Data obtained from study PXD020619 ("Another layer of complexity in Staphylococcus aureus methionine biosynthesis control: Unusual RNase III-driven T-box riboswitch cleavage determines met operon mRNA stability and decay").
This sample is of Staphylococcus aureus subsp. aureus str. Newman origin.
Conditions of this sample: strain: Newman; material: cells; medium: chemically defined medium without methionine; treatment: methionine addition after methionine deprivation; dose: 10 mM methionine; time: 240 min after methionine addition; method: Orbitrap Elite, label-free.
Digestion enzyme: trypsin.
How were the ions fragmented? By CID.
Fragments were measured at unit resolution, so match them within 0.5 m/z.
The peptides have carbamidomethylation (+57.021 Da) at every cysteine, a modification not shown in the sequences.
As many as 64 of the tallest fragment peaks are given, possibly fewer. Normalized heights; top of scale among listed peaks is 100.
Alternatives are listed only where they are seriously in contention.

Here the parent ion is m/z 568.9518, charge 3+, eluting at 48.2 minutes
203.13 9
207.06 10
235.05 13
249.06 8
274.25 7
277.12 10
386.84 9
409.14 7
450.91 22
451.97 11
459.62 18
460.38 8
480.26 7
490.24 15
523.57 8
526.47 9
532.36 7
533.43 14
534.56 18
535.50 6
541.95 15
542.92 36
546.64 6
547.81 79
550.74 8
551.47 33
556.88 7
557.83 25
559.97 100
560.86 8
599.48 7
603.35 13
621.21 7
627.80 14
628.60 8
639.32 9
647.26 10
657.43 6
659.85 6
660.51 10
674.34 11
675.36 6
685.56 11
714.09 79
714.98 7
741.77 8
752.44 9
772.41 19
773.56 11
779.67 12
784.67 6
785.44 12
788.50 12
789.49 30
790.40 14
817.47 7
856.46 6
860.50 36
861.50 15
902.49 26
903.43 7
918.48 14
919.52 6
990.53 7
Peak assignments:
| m/z | ion |
|---|---|
| 274.25 | y(2) +VR |
| 772.41 | y(7) |
| 386.84 | y(7)^2+ |
| 450.91 | y(8)^2+ +K |
| 542.92 | y(10)^2+ +AI |
| 599.48 | y(11)^2+ +I |
| 627.80 | y(12)^2+ +G |
| 685.56 | y(13)^2+ +D |
| 714.09 | y(14)^2+ +G |
| 779.67 | y(15)^2+ +M |
| 621.21 | b(6) |
| 657.43 | y(6)-H2O |
| 490.24 | b(5)-H2O |
| 674.34 | b(7)-H2O |
| 773.56 | y(7) iso1 |
Putative peptide: M[+15.9949]MGDGIAIKPSQGEVR
Confidence in the match: 0.80
Runners-up: MM[+15.9949]GDGIAIKPSQGEVR (confidence 0.20)
The site of the modification is ambiguous.
Protein's organism: Staphylococcus aureus; Precursor neutral mass: 1703.834 Da